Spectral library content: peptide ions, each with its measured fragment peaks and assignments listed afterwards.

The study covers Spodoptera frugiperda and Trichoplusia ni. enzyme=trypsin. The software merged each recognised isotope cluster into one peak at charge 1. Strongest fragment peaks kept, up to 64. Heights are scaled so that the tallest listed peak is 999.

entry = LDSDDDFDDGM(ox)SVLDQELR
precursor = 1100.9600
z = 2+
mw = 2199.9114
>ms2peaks
110.072, 215
120.081, 491 imm(F)
129.102, 174
136.076, 303
147.113, 88
156.077, 330
158.092, 85 y1-NH3
173.056, 165 int(DG)
175.119, 729 y1
183.113, 234
185.056, 106 int(DS-H2O)
187.071, 97
201.123, 268 a2
203.066, 302 int(DS)
228.134, 187
229.118, 500 b2
231.061, 126 int(DD)
233.131, 100
233.165, 94
257.124, 159
261.128, 87
263.103, 97 int(DF)
288.203, 645 y2
298.140, 119 b3-H2O
300.084, 130 int(DSD-H2O)
302.098, 391
316.151, 97 b3
318.093, 279 int(DSD)
342.092, 107
346.088, 160 int(DDD)
360.103, 131
378.130, 124 int(DDF)
415.110, 196
417.247, 244 y3
431.175, 105 b4
433.120, 382 int(DSDD)
465.161, 93
501.251, 109
528.193, 86 b5-H2O
528.278, 155 y4-NH3
530.141, 86
545.305, 999 y4
546.206, 87 b5
548.146, 125
643.219, 153 b6-H2O
643.392, 94
644.318, 136
660.331, 766 y5
671.357, 88
677.201, 101
695.205, 88
773.415, 961 y6
872.479, 354 y7
941.504, 94 y8-H2O
959.516, 722 y8
1042.557, 164 y9-CH4SO
1163.572, 293 y10
1214.603, 524 y11-CH4SO
1254.559, 145
1278.604, 262 y11
1329.630, 589 y12-CH4SO
1393.626, 291 y12
1476.701, 228 y13-CH4SO
1499.663, 90
Chance of being right: 0.99